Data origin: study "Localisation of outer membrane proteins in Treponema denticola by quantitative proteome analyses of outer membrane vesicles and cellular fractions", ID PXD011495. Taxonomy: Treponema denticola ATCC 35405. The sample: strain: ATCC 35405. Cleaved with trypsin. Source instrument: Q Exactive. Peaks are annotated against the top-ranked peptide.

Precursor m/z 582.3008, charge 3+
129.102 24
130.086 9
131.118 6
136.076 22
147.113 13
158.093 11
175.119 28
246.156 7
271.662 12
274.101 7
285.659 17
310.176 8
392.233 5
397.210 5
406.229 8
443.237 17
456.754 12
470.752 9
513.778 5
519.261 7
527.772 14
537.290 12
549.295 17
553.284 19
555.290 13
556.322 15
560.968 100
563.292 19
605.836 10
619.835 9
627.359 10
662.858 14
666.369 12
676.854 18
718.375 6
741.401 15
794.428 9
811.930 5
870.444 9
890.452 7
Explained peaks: 158.093 y1-NH3, 175.119 y1, 246.156 y2, 285.659 b4 2+, 406.229 b6 2+, 443.237 y4-CH4SO, 470.752 b7 2+, 519.261 b8-NH3 2+, 527.772 b8 2+, 553.284 b4-NH3, 556.322 y5-CH4SO, 560.968 parent-CH4SO 3+, 563.292 b9 2+, 619.835 b10 2+, 627.359 y6-CH4SO, 666.369 b5-NH3, 676.854 b11 2+, 741.401 y7-CH4SO, 794.428 b6-NH3, 870.444 y8-CH4SO
Candidates, best first:
- RRQELQENAINM[+15.9949]AR (high)
Modified residues: oxidation on M12; Mass error: +0.4 ppm; Backbone bonds with an ion: 9 of 13; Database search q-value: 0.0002; Organism: Treponema denticola; Observed mass: 1743.881 Da; Order taken from the database: R1-E4, L5-Q6